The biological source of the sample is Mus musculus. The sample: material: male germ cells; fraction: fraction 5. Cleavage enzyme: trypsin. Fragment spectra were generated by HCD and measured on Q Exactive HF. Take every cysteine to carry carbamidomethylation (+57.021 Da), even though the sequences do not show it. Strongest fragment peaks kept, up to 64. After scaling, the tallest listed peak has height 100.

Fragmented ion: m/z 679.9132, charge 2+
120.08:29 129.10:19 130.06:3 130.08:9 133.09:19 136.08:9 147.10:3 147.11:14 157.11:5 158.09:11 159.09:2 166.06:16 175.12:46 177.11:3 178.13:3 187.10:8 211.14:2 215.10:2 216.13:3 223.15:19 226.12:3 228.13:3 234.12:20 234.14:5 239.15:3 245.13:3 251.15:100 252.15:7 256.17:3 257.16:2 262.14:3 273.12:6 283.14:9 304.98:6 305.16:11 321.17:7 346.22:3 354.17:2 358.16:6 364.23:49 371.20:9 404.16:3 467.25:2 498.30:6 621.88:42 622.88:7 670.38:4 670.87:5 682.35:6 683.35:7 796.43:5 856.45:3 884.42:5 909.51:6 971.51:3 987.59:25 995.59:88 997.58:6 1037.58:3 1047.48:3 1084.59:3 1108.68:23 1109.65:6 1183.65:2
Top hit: LHLPQQLLLQR
Probability correct: 0.90
Modified residues: none | Precursor mass error: -5.6 ppm | Intensity explained: 47% | Bond coverage: 3 of 10 | From protein: E3 ubiquitin-protein ligase TRIM41 (Trim41, Q5NCC3) | Species: Mus musculus | Precursor neutral mass: 1357.812 Da
Peak annotations:
mz,ion
157.11,y1-H2O+
158.09,y1-NH3+
175.12,y1+
211.14,internal-LP
223.15,a2+
226.12,internal-PQ
251.15,b2+
364.23,b3+
498.30,y8++
995.59,y8+
1108.68,y9+